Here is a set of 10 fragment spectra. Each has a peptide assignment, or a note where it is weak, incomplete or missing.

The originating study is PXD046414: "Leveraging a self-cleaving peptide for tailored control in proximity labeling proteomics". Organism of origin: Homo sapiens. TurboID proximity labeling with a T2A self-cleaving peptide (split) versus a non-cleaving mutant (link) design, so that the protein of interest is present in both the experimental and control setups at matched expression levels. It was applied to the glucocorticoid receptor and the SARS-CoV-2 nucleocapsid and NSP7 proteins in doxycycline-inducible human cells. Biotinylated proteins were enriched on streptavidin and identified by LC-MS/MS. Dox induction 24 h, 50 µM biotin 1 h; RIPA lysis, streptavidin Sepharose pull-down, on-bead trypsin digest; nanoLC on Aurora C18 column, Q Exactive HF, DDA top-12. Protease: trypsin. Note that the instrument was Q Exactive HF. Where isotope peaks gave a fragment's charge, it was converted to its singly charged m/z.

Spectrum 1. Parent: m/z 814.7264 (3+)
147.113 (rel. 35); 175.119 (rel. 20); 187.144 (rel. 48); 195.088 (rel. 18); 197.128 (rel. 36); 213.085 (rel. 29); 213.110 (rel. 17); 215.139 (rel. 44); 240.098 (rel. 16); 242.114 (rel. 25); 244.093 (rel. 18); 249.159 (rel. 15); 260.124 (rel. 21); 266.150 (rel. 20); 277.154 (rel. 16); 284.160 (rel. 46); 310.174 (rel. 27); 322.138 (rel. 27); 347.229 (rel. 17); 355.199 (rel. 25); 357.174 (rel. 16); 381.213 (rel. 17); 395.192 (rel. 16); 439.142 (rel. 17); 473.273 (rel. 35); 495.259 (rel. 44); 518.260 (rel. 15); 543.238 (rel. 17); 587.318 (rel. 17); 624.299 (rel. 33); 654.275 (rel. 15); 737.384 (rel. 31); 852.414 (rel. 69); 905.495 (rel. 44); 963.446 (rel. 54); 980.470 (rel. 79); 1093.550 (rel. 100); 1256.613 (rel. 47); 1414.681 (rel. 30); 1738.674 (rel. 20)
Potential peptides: {"GDPHEM(ox)KITSAYLQDIENAYK isolated at M+3": "near certain, 98%"}
Modified residues: oxidation on M6
Bond coverage: 11 of 20
Residues whose order the peaks leave open: G1-T9, S10-A11
Interpreted peaks: 147.113 -> y1, 310.174 -> y2, 381.213 -> y3, 495.259 -> y4, 624.299 -> y5, 737.384 -> y6, 852.414 -> y7, 980.470 -> y8, 1093.550 -> y9, 1256.613 -> y10, 1414.681 -> y12, 963.446 -> y8-NH3, 242.114 -> a3, 187.144 -> internal-IT-CO, 197.128 -> internal-IT-H2O, 215.139 -> internal-IT, 244.093 -> internal-QD, 249.159 -> internal-YL-CO, 260.124 -> internal-TSA, 277.154 -> internal-YL, 322.138 -> internal-SAY, 357.174 -> internal-LQD, 518.260 -> internal-EM(ox)KI

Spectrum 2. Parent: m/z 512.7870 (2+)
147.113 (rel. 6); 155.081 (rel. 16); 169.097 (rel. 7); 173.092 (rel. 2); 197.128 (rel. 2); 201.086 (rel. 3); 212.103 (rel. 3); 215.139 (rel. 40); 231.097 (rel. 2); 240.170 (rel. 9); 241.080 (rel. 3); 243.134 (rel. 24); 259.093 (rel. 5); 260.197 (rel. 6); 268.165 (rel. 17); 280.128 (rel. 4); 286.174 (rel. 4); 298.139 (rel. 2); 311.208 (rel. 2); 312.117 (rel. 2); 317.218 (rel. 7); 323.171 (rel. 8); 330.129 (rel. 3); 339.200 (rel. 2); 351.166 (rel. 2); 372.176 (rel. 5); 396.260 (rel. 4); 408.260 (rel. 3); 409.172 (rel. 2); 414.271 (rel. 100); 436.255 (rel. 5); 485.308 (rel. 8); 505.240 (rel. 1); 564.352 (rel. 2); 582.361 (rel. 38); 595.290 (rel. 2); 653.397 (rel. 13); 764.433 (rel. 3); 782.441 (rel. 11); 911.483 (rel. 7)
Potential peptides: {"IEEAPAPGIK": "near certain, 99%"}
Modified residues: none
Bond coverage: 9 of 9
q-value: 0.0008
Cleavage: one end was not made by the enzyme
Residues whose order the peaks leave open: none
Interpreted peaks: 147.113 -> y1, 260.197 -> y2, 317.218 -> y3, 414.271 -> y4, 485.308 -> y5, 582.361 -> y6, 653.397 -> y7, 782.441 -> y8, 911.483 -> y9, 243.134 -> b2, 372.176 -> b3, 396.260 -> y4-H2O, 764.433 -> y8-H2O, 215.139 -> a2, 155.081 -> internal-PG, 169.097 -> internal-AP, 173.092 -> internal-EA-CO, 201.086 -> internal-EA, 231.097 -> internal-EE-CO, 241.080 -> internal-EE-H2O, 259.093 -> internal-EE, 268.165 -> internal-PGI, 280.128 -> internal-EAP-H2O, 298.139 -> internal-EAP, 312.117 -> internal-EEA-H2O, 323.171 -> internal-PAPG, 330.129 -> internal-EEA, 339.200 -> internal-APGI, 436.255 -> internal-PAPGI

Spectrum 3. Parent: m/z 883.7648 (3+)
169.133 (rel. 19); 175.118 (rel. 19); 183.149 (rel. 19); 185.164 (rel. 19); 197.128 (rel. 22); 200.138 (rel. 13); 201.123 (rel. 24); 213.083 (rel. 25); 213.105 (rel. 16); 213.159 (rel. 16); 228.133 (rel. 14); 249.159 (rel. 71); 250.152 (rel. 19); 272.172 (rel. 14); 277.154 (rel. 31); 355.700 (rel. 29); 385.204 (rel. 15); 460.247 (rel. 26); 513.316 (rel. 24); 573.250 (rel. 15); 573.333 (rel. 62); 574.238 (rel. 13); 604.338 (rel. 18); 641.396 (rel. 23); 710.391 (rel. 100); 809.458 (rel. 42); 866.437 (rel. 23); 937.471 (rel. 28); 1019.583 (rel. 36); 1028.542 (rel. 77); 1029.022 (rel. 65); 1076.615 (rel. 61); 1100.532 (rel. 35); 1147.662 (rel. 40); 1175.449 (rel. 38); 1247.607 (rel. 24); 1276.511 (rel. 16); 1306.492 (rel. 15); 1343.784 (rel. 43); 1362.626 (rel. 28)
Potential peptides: {"IYAEDPSNNFMPVAGPLVHLSTPR with an aluminium ion in place of three protons (+23.958 Da) (unlocalised)": "very likely, 90%"}
Interpreted peaks: 175.118 -> y1, 272.172 -> y2, 460.247 -> y4, 573.333 -> y5, 710.391 -> y6, 355.700 -> y6 2+, 809.458 -> y7, 1019.583 -> y9, 1076.615 -> y10, 1147.662 -> y11, 1343.784 -> y13, 277.154 -> b2, 1175.449 -> b10, 1306.492 -> b11, 249.159 -> a2, 169.133 -> internal-PV-CO, 185.164 -> internal-LV-CO, 197.128 -> internal-PV, 201.123 -> internal-LS, 213.159 -> internal-LV, 228.133 -> internal-VAG

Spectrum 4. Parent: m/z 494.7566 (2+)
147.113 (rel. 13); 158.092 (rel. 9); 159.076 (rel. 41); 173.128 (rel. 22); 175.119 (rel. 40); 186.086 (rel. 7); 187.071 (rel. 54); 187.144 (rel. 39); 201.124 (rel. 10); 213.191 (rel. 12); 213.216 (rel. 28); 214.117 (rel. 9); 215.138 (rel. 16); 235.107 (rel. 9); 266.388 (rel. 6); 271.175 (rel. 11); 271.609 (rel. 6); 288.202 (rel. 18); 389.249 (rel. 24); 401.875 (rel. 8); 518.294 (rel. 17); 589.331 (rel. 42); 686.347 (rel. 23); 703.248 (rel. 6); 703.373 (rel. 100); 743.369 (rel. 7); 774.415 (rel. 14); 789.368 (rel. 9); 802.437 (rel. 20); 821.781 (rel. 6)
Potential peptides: {"DAVNAETIR": "near certain, 99%"}
Modified residues: none
Bond coverage: 7 of 8
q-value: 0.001
Cleavage: one end was not made by the enzyme
Residues whose order the peaks leave open: D1-A2
Interpreted peaks: 175.119 -> y1, 288.202 -> y2, 389.249 -> y3, 518.294 -> y4, 589.331 -> y5, 703.373 -> y6, 802.437 -> y7, 187.071 -> b2, 158.092 -> y1-NH3, 271.175 -> y2-NH3, 686.347 -> y6-NH3, 159.076 -> a2, 186.086 -> internal-NA, 187.144 -> internal-TI-CO, 214.117 -> internal-VN, 215.138 -> internal-TI

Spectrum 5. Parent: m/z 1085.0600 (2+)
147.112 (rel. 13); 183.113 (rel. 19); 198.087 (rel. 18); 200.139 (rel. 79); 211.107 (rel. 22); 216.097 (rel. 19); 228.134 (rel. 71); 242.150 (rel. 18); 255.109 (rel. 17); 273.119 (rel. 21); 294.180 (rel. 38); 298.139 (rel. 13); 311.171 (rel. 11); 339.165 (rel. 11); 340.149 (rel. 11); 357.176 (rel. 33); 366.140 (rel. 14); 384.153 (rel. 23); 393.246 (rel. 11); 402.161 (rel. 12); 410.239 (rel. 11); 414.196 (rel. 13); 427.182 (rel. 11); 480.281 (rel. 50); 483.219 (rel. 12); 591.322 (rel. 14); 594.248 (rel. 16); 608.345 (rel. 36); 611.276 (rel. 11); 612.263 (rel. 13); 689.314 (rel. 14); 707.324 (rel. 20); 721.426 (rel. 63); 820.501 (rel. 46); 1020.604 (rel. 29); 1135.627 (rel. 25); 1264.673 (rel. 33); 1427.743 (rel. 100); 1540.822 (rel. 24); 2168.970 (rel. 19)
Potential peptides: {"NLEGSQIYEDSIVLQSVFK": "near certain, 99%"}
Modified residues: none
Bond coverage: 15 of 18
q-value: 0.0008
Cleavage: one end was not made by the enzyme
Residues whose order the peaks leave open: N1-L2, S5-Q6, S11-I12
Interpreted peaks: 147.112 -> y1, 294.180 -> y2, 393.246 -> y3, 480.281 -> y4, 608.345 -> y5, 721.426 -> y6, 820.501 -> y7, 1020.604 -> y9, 1135.627 -> y10, 1264.673 -> y11, 1427.743 -> y12, 1540.822 -> y13, 228.134 -> b2, 357.176 -> b3, 414.196 -> b4, 211.107 -> b2-NH3, 339.165 -> b3-H2O, 340.149 -> b3-NH3, 483.219 -> b5-H2O, 611.276 -> b6-H2O, 612.263 -> b6-NH3, 200.139 -> a2, 198.087 -> internal-SQ-H2O, 216.097 -> internal-SQ, 242.150 -> internal-QI, 255.109 -> internal-GSQ-H2O, 273.119 -> internal-GSQ, 402.161 -> internal-EGSQ

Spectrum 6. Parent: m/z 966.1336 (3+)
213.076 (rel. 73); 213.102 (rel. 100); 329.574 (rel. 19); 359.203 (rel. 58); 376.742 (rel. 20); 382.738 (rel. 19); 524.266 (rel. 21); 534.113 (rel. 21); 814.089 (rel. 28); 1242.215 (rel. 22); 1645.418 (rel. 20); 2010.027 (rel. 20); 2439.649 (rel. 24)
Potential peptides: {"NPIALHAELTAQSSFKTVNSSSTSTMC[+71.0371]": "long shot, 25%"}
Interpreted peaks: 359.203 -> b7 2+

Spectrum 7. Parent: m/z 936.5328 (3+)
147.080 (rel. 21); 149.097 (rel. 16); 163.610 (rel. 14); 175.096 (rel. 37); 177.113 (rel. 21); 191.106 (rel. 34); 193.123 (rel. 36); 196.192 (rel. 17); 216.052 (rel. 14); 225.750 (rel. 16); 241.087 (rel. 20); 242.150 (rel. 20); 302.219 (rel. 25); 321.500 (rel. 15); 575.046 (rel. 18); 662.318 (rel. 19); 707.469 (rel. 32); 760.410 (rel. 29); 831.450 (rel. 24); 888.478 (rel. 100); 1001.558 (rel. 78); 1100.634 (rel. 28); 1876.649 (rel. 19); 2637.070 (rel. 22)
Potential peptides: unknown

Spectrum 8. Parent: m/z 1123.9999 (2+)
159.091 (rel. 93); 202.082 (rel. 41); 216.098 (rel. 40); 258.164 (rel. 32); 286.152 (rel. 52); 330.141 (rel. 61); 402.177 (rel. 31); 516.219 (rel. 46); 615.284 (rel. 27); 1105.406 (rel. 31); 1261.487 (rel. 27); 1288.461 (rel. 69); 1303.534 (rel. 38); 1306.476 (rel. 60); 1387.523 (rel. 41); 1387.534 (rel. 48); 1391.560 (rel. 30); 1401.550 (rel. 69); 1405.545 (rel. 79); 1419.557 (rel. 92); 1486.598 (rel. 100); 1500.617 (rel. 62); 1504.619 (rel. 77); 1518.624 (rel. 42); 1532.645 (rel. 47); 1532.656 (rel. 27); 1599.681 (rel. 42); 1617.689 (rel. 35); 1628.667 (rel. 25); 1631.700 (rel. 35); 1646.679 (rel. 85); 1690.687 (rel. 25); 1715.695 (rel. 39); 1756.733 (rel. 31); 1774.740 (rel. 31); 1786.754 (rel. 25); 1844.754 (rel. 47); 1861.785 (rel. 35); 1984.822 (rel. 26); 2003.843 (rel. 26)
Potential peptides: {"LEGAEEEKM(ox)EADPDGQQPEK isolated at M+1": "toss-up, 40%", "SRGPGGDPHHMNPHMTFSER": "long shot, 10%"}
The fragments do not clearly separate these candidates.
Interpreted peaks for the first candidate: 2003.843 -> y18, 1617.689 -> b15, 1599.681 -> y14-H2O

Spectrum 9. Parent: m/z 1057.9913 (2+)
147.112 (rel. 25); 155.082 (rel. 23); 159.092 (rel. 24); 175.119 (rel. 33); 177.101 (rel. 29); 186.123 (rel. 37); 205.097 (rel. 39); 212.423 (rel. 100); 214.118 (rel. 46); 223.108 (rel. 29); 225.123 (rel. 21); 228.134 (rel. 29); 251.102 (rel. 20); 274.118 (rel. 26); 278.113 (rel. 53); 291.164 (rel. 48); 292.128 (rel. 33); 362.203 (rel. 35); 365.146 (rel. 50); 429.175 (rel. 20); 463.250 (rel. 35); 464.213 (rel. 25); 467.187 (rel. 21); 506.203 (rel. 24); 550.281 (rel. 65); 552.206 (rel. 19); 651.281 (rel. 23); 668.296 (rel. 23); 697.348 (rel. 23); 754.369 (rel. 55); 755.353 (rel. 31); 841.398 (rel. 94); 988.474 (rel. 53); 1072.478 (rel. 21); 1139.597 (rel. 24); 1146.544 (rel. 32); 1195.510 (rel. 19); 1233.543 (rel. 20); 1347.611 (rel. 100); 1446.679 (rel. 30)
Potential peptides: {"GFSYNVVNSSAFSGFSTASGK isolated at M+1": "near certain, 98%"}
Modified residues: none
Bond coverage: 14 of 20
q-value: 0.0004
Residues whose order the peaks leave open: G1-F2, Y4-V6, N8-S9, S10-A11, S19-G20
Interpreted peaks: 147.112 -> y1, 291.164 -> y3, 362.203 -> y4, 463.250 -> y5, 550.281 -> y6, 697.348 -> y7, 754.369 -> y8, 841.398 -> y9, 988.474 -> y10, 1146.544 -> y12, 1347.611 -> y14, 1446.679 -> y15, 205.097 -> b2, 292.128 -> b3, 668.296 -> b6, 186.123 -> y2-H2O, 274.118 -> b3-H2O, 552.206 -> b5-NH3, 651.281 -> b6-NH3, 177.101 -> a2, 214.118 -> internal-NV, 223.108 -> internal-SY-CO, 251.102 -> internal-SY, 278.113 -> internal-YN, 365.146 -> internal-SYN, 464.213 -> internal-SYNV

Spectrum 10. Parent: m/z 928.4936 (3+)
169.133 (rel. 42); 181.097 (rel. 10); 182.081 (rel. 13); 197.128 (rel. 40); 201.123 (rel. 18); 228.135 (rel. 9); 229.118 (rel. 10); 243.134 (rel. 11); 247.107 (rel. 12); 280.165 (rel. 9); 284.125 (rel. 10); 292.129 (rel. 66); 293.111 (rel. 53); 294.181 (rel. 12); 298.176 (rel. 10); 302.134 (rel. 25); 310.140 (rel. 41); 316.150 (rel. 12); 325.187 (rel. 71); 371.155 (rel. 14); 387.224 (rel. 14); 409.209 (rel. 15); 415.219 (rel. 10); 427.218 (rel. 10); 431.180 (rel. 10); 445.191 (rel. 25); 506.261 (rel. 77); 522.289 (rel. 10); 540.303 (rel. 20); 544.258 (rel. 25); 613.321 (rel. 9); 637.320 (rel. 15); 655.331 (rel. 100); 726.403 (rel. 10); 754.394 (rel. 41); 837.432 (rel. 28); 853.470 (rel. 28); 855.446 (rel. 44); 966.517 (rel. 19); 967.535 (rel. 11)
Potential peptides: {"VSDIEPTIPVTELDVVLTAGDIPVQY": "very likely, 90%"}
Modified residues: none
Bond coverage: 8 of 25
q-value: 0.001
Cleavage: one end was not made by the enzyme
Residues whose order the peaks leave open: V1-D3, P6-I8, P9-I22
Interpreted peaks: 182.081 -> y1, 310.140 -> y2, 409.209 -> y3, 506.261 -> y4, 302.134 -> b3, 415.219 -> b4, 544.258 -> b5, 855.446 -> b8, 292.129 -> y2-H2O, 293.111 -> y2-NH3, 284.125 -> b3-H2O, 837.432 -> b8-H2O, 387.224 -> a4, 280.165 -> internal-PVT-H2O, 298.176 -> internal-PVT, 316.150 -> internal-SDI, 325.187 -> internal-PVQ, 427.218 -> internal-PVTE, 445.191 -> internal-SDIE, 540.303 -> internal-PVTEL, 655.331 -> internal-PVTELD